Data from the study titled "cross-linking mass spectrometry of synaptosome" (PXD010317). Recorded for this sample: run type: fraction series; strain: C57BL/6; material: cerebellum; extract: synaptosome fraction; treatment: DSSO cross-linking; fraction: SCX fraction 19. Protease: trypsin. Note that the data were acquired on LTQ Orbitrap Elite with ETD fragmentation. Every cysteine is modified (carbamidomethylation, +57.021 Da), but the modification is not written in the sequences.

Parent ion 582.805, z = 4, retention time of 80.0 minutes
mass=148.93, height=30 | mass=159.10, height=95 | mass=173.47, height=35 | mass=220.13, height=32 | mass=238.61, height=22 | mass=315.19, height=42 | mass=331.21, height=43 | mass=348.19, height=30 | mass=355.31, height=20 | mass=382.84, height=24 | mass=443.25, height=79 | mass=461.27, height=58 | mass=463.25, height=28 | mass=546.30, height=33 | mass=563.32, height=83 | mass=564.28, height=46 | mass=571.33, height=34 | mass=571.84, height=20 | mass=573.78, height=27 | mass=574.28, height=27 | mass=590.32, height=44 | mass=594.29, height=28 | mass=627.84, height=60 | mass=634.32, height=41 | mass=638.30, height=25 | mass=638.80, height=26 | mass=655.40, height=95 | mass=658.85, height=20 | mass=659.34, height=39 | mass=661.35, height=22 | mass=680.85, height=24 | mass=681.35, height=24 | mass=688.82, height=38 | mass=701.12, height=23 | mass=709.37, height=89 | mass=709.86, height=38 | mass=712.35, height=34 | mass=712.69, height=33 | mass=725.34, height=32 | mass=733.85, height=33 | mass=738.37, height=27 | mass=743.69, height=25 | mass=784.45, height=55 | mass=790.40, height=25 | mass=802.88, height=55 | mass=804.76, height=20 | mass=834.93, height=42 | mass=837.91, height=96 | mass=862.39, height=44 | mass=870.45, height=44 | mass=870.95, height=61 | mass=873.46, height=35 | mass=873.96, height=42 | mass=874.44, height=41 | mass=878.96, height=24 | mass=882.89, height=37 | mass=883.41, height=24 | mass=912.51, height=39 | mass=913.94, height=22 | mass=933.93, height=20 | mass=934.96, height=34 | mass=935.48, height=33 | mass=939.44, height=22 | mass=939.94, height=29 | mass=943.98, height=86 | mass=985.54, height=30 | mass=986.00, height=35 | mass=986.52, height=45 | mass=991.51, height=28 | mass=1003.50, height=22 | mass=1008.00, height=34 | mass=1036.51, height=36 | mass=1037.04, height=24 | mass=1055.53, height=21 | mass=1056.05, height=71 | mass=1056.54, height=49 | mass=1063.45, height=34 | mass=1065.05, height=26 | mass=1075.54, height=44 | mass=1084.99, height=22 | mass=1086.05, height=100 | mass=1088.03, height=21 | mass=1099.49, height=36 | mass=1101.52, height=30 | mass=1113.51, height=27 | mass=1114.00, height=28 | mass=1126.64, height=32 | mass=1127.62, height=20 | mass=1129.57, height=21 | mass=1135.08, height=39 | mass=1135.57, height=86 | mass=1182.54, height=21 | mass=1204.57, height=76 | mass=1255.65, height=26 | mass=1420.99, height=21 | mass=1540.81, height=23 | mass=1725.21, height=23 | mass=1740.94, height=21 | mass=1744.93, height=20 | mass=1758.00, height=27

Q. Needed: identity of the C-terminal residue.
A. R = arginine.

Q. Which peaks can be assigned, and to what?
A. 159.10 (z1), 220.13 (c2), 315.19 (z3), 331.21 (y3), 348.19 (c3), 443.25 (z4), 461.27 (c4), 563.32 (z10(2+)), 590.32 (c5), 627.84 (z11(2+)), 655.40 (z6), 661.35 (c6), 680.85 (c11(2+)), 709.37 (c12(2+)), 784.45 (z7), 790.40 (c7), 834.93 (z14(2+)), 837.91 (c14(2+)), 870.45 (z15(2+)), 870.95 (z15(2+) M+1), 912.51 (z8), 934.96 (z16(2+)), 943.98 (c16(2+)), 985.54 (y9), 991.51 (z17(2+)), 1008.00 (c17(2+)), 1036.51 (c18(2+)), 1055.53 (z18(2+)), 1075.54 (c9), 1086.05 (c19(2+)), 1126.64 (z10+1), 1204.57 (c10), 1540.81 (z13+1)

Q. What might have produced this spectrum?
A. {"TTQLEAEERERGQELVQGVR": 0.99}

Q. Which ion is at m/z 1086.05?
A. Ion c19(2+) is the peak at m/z 1086.05: the first 19 residues (TTQLEAEERERGQELVQGV), charge 2+.

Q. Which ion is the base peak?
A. The ion observed at m/z 1086.05 is c19(2+). It represents the first 19 residues (TTQLEAEERERGQELVQGV), charge 2+.

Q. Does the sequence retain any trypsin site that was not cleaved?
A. 2, C-terminal to R9 and R11.